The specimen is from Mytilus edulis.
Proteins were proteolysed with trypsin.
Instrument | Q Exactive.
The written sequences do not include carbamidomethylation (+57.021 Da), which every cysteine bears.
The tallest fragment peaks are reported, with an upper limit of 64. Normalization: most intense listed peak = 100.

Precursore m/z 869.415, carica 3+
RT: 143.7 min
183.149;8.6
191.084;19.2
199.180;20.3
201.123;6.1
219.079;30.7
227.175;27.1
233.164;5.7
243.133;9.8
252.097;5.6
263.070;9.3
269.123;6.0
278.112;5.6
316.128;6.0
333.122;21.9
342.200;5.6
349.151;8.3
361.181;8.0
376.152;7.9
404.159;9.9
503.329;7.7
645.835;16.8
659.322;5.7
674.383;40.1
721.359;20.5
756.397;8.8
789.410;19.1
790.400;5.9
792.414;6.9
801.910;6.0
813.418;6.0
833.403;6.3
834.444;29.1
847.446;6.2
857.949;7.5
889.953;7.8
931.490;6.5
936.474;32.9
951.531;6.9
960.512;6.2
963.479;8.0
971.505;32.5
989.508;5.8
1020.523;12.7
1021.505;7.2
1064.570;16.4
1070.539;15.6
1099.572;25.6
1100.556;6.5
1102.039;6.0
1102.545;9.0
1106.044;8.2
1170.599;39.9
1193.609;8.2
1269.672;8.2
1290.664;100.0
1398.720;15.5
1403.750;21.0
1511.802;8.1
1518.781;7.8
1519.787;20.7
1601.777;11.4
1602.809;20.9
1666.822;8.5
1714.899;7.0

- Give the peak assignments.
  * 361.181 = y_3
* 674.383 = y_6
* 789.410 = y_7
* 936.474 = y_8
* 1064.570 = y_9
* 1193.609 = y_10
* 1290.664 = y_11
* 645.835 = y_11++
* 1403.750 = y_12
* 1518.781 = y_13
* 833.403 = y_14++
* 889.953 = y_15++
* 963.479 = y_16++
* 1102.039 = y_18++
* 219.079 = b_2
* 333.122 = b_3
* 404.159 = b_4
* 1714.899 = y_15-CH4SO
* 857.949 = y_15-CH4SO++
* 931.490 = y_16-CH4SO++
* 269.123 = b_3-CH4SO
* 191.084 = a_2
* 263.070 = int(M(+15.99)D)
* 278.112 = int(YN)
* 349.151 = int(NAY)
* 376.152 = int(IM(+15.99)D)
* 1102.545 = y_18++ 13C

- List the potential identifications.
  M(+15.99)ANAYNFIM(+15.99)DLPEKFDTLVGER
Confidence: confident, 99%